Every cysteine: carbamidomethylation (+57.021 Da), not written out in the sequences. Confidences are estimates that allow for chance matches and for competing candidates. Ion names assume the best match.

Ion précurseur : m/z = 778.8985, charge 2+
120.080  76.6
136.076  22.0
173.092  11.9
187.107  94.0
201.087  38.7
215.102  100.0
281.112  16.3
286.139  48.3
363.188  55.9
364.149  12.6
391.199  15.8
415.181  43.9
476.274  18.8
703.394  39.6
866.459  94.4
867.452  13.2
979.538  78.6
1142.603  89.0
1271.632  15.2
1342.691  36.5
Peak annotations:
| m/z | ion |
|---|---|
| 363.188 | y3 +TDK |
| 476.274 | y4 +L |
| 703.394 | y6 +NL |
| 866.459 | y7 +Y |
| 979.538 | y8 +L |
| 1142.603 | y9 +Y |
| 1271.632 | y10 +E |
| 1342.691 | y11 +A |
| 215.102 | b2 +DV |
| 286.139 | b3 +A |
| 415.181 | b4 +E |
| 187.107 | a2 |
| 173.092 | internal AE-CO |
| 201.087 | internal AE |
| 364.149 | internal AEY |
| 391.199 | internal LYN |
| 136.076 | immonium Y |
Best hit: DVAEYLYNLLTDK (0.99)
Modified residues: none
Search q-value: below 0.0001
Source protein: Signal recognition particle receptor subunit beta (NEZAVI_LOCUS7135, A0A9P0H8C6)
Organism: Nezara viridula
Observed mass: 1555.782 Da
Order not shown by the fragments: D1-V2, N8-L9, T11-K13

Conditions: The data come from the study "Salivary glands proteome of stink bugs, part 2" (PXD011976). organism=Nezara viridula. Sample conditions: material: salivary glands; sex and stage: mature female; extract: soluble protein extract, trypsin digest. Proteins were proteolysed with trypsin. Spectrometer: Q Exactive Plus.